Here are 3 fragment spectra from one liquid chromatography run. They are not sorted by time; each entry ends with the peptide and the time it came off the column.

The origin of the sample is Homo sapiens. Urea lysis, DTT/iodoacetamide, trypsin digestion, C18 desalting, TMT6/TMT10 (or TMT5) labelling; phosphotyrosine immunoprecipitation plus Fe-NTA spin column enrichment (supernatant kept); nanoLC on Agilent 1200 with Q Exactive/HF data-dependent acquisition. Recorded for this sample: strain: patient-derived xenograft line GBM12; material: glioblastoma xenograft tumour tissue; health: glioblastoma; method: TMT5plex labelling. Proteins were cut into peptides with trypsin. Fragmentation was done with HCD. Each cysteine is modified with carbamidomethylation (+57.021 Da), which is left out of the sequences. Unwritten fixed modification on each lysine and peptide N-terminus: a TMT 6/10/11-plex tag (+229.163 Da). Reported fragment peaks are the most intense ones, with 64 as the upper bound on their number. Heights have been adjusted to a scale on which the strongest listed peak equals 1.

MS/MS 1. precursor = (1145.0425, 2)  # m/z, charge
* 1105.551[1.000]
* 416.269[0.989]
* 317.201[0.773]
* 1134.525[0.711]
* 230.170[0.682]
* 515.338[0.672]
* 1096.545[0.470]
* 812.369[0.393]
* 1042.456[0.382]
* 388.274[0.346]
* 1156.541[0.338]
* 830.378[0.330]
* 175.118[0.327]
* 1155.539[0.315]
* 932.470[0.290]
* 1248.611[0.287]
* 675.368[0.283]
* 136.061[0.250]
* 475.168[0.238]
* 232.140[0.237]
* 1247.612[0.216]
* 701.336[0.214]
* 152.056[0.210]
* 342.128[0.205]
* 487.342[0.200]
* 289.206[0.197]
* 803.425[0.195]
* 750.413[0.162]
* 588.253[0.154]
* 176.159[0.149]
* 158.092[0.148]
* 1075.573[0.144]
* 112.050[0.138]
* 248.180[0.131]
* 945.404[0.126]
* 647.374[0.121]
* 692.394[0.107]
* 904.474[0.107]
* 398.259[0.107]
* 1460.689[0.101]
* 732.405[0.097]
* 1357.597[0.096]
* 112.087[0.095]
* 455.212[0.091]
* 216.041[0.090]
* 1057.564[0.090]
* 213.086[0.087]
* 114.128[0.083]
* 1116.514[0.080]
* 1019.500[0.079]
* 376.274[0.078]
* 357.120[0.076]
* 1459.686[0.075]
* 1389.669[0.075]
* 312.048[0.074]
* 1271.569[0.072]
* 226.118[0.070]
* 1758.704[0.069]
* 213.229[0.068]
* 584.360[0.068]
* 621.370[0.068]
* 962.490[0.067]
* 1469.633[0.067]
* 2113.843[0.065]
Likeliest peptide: SVVCQESDLPDELLY[+79.9663]GR
Est. probability: 90%
Assigned peaks:
  112.087 immonium R-NH3
  158.092 y1-NH3
  175.118 y1
  213.086 int. PD
  216.041 immonium Y(ph)
  230.170 cleaved tag
  232.140 y2
  289.206 a1
  317.201 b1
  342.128 int. PDE
  357.120 int. LY[+79.9663]
  388.274 a2
  398.259 b2-H2O
  416.269 b2
  455.212 int. LPDE
  475.168 y3
  487.342 a3
  515.338 b3
  588.253 y4
  647.374 a4
  675.368 b4
  701.336 y5
  803.425 b5
  812.369 y6-H2O
  830.378 y6
  904.474 a6
  932.470 b6
  945.404 y7
  1019.500 b7
  1042.456 y8
  1116.514 b8-H2O
  1134.525 b8
  1155.539 y9
  1156.541 y9 13C
  1247.612 b9
  1248.611 b9 13C
  1357.597 y11
  1459.686 b11
  1460.689 b11 13C
Recorded at 89.2 min

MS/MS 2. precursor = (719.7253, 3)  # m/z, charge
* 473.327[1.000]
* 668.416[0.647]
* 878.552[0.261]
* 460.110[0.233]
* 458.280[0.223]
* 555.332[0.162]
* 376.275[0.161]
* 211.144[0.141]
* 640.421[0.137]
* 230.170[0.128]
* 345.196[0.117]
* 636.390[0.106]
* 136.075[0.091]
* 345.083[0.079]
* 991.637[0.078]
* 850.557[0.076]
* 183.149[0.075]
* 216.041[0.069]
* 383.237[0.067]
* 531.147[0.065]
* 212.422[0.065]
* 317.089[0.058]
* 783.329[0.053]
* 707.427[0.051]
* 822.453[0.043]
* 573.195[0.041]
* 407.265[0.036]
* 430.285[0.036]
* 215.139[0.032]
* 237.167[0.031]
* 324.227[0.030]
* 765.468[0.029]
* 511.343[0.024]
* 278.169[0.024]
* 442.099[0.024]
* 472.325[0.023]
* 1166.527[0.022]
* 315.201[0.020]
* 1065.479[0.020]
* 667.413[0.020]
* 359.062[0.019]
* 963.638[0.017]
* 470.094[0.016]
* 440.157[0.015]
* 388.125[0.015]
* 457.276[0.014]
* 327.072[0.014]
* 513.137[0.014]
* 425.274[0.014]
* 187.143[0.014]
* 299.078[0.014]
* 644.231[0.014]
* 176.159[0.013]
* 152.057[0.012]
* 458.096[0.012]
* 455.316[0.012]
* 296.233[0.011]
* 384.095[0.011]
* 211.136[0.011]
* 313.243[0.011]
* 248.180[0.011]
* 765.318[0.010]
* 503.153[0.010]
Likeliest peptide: DLPIPLITY[+79.9663]DAYPK
Est. probability: 99%
Assigned peaks:
  136.075 immonium Y
  183.149 int. LP-CO
  187.143 int. IT-CO
  211.144 int. LP
  215.139 int. IT
  216.041 immonium Y(ph)
  230.170 cleaved tag
  237.167 y2(2+)
  317.089 int. TY[+79.9663]-CO
  324.227 int. LPI
  327.072 int. TY[+79.9663]-H2O
  345.083 int. TY[+79.9663]
  345.196 b1
  359.062 int. Y[+79.9663]D
  376.275 y1
  425.274 int. PLIT
  430.285 a2
  442.099 int. TY[+79.9663]D-H2O
  455.316 y2-H2O
  458.280 b2
  460.110 int. TY[+79.9663]D
  473.327 y2
  531.147 int. TY[+79.9663]DA
  555.332 b3
  573.195 int. ITY[+79.9663]D
  636.390 y3
  640.421 a4
  668.416 b4
  707.427 y4
  765.468 b5
  783.329 int. PLITY[+79.9663]D
  822.453 y5
  850.557 a6
  878.552 b6
  963.638 a7
  991.637 b7
  1065.479 y6
  1166.527 y7
Recorded at 109.5 min

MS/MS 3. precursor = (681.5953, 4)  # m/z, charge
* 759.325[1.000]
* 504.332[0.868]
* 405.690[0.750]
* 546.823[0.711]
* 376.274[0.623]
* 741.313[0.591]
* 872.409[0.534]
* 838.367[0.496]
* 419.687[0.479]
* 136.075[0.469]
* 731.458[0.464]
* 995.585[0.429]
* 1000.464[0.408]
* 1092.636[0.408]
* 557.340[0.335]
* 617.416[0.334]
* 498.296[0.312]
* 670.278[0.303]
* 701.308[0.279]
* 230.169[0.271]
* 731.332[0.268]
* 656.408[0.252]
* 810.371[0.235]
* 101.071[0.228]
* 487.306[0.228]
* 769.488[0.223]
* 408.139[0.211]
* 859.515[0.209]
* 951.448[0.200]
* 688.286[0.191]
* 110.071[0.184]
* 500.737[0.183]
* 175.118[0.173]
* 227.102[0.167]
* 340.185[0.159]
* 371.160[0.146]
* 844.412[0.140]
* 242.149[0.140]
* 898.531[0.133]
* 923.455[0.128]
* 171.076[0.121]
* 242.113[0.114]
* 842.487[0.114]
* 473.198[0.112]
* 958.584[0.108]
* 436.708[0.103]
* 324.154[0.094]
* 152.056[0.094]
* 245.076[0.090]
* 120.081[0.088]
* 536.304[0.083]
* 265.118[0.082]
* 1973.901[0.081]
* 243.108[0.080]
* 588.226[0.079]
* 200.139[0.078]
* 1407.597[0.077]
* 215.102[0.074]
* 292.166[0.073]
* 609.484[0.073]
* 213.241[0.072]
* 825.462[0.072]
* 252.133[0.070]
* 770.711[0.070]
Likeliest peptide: Y[+79.9663]AGSALQYEDVSTAVQNLQK
Est. probability: 99%
Assigned peaks:
  101.071 immonium Q
  136.075 immonium Y
  215.102 int. DV
  230.169 cleaved tag
  242.149 int. LQ
  243.108 int. QN
  245.076 int. ED
  376.274 y1
  408.139 int. YED
  473.198 b1
  487.306 y2-NH3
  504.332 y2
  617.416 y3
  670.278 b4-H2O
  688.286 b4
  731.332 a5
  731.458 y4
  741.313 b5-H2O
  759.325 b5
  842.487 y5-NH3
  844.412 a6
  859.515 y5
  872.409 b6
  958.584 y6
  1000.464 b7
  1407.597 b10
Recorded at 90.5 min